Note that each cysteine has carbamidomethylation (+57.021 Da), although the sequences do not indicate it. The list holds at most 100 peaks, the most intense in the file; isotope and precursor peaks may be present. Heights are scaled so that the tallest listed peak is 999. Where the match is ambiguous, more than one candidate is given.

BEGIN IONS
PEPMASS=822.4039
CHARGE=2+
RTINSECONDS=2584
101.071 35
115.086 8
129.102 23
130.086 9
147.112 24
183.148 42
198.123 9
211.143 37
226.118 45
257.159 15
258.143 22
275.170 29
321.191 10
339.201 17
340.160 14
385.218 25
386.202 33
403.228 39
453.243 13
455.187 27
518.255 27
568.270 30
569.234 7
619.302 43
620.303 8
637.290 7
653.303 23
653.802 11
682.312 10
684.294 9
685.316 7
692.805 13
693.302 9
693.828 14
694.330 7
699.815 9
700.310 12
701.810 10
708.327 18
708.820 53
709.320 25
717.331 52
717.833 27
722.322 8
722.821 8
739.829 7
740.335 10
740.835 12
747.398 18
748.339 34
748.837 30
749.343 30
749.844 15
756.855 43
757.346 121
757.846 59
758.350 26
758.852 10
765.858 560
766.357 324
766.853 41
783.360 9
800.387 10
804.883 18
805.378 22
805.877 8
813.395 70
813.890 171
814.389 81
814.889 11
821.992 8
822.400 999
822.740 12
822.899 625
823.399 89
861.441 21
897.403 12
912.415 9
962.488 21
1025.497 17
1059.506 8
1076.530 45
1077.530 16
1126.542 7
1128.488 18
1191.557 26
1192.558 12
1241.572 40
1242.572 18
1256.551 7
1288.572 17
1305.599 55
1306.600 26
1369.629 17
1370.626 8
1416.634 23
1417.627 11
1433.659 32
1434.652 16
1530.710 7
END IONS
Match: IPQNDNTNKTDQQK, probability 0.99
Mods: none; Chemical formula: C66H110N22O27; Monoisotopic mass: 1642.7911 Da; Mass error: +1.3 ppm; Matched intensity: 93%; Bonds covered: 13 of 13
Ion assignments: 101.07 = imm Q; 129.10 = y1-H2O; 130.09 = y1-NH3; 147.11 = y1; 183.15 = a2; 198.12 = PQ-CO internal; 211.14 = b2; 226.12 = PQ internal; 257.16 = y2-H2O; 258.14 = y2-NH3; 275.17 = y2; 321.19 = b3-H2O; 339.20 = b3; 340.16 = PQN internal; 385.22 = y3-H2O; 386.20 = y3-NH3; 403.23 = y3; 453.24 = b4; 455.19 = PQND internal; 518.26 = y4; 568.27 = b5; 619.30 = y5; 620.30 = y5 iso1; 653.30 = y11²⁺; 653.80 = y11²⁺ iso1; 682.31 = b6; 685.32 = b12²⁺; 708.33 = y12-H2O²⁺; 708.82 = y12-NH3²⁺; 709.32 = y12-NH3²⁺ iso1; 717.33 = y12²⁺; 717.83 = y12²⁺ iso1; 740.34 = b13-H2O²⁺; 740.84 = b13-NH3²⁺; 747.40 = y6; 756.86 = y13-H2O²⁺; 757.35 = y13-NH3²⁺; 757.85 = y13-NH3²⁺ iso1; 758.35 = y13-NH3²⁺ iso2; 758.85 = y13-NH3²⁺ iso3; 765.86 = y13²⁺; 766.36 = y13²⁺ iso1; 766.85 = y13²⁺ iso2; 783.36 = b7; 813.40 = parent-H2O²⁺; 813.89 = parent-NH3²⁺; 814.39 = parent-NH3²⁺ iso1; 814.89 = parent-NH3²⁺ iso2; 822.40 = parent²⁺; 822.90 = parent²⁺ iso1; 823.40 = parent²⁺ iso2; 861.44 = y7; 897.40 = b8; 962.49 = y8; 1025.50 = b9; 1059.51 = y9-NH3; 1076.53 = y9; 1077.53 = y9 iso1; 1126.54 = b10; 1191.56 = y10; 1192.56 = y10 iso1; 1241.57 = b11; 1242.57 = b11 iso1; 1288.57 = y11-NH3; 1305.60 = y11; 1306.60 = y11 iso1; 1369.63 = b12; 1370.63 = b12 iso1; 1416.63 = y12-NH3; 1417.63 = y12-NH3 iso1; 1433.66 = y12; 1434.65 = y12 iso1; 1530.71 = y13

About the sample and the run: Cleaved with trypsin. These are HCD spectra acquired on Orbitrap Exploris 480.